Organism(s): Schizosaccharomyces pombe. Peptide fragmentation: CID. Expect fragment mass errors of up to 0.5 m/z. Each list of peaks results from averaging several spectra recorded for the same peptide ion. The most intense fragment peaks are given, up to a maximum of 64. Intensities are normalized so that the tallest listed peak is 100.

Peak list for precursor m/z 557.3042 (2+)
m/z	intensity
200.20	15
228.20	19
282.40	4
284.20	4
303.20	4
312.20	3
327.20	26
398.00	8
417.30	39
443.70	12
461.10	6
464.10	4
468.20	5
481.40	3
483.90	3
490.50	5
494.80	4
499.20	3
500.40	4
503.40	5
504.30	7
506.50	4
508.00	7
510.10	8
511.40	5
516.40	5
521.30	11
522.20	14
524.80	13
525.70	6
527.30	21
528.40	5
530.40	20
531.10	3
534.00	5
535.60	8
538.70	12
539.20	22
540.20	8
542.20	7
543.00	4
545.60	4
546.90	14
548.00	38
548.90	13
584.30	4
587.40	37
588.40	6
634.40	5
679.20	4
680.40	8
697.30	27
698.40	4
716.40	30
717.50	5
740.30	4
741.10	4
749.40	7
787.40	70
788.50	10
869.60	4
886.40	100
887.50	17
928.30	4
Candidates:
- NIVAEGINQR (prob. 99%)
Elemental formula: C46H80N16O16
Marked peaks: 303.20 y2, 417.30 y3, 530.40 y4, 587.40 y5, 716.40 y6, 787.40 y7, 886.40 y8, 443.70 y8++, 228.20 b2, 327.20 b3, 527.30 b5, 584.30 b6, 697.30 b7, 680.40 b7-NH3, 200.20 a2, 548.00 p-H2O++, 528.40 b5 M+1, 588.40 y5 M+1, 717.50 y6 M+1, 788.50 y7 M+1, 887.50 y8 M+1